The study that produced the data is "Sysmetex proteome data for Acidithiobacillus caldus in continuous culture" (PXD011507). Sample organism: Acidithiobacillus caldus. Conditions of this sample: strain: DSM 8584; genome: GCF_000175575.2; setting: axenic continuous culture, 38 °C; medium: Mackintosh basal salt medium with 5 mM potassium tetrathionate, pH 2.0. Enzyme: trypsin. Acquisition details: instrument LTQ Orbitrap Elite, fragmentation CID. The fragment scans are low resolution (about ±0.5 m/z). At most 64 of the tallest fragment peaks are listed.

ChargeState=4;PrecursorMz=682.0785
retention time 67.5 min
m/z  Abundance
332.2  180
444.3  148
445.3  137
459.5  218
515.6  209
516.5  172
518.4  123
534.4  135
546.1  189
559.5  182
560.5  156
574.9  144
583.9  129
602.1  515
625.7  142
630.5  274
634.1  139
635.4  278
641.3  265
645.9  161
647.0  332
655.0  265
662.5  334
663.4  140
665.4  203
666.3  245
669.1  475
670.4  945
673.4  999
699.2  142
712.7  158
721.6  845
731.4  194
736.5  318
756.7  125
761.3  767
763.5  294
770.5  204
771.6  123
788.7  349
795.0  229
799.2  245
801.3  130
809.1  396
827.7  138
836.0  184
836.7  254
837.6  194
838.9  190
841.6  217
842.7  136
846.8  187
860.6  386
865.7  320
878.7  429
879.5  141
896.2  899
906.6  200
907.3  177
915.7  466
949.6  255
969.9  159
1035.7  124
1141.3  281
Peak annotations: 332.2 is y3 +NAK, 630.5 is y6 +NAL, 731.4 is y7 +T, 788.7 is y8 +G, 546.1 is b5, 721.6 is b14²⁺, 795.0 is b15²⁺ +F, 896.2 is b17²⁺ +SD, 1141.3 is b22²⁺
Putative peptide: IGIFDNHSLDGSNAFSDFGTNALNAK (prob. 0.90)
PTMs: none | Calculated mass: 2724.2780 Da | Mass error: +2.5 ppm | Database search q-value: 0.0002 | Protein: Porin (BAE27_08655, A0A1E7YM41) | Location: 178-203 | Organism: Acidithiobacillus caldus | Stretches of unproven order: I1-D5, N6-A14, S16-D17, N21-A22, N24-K26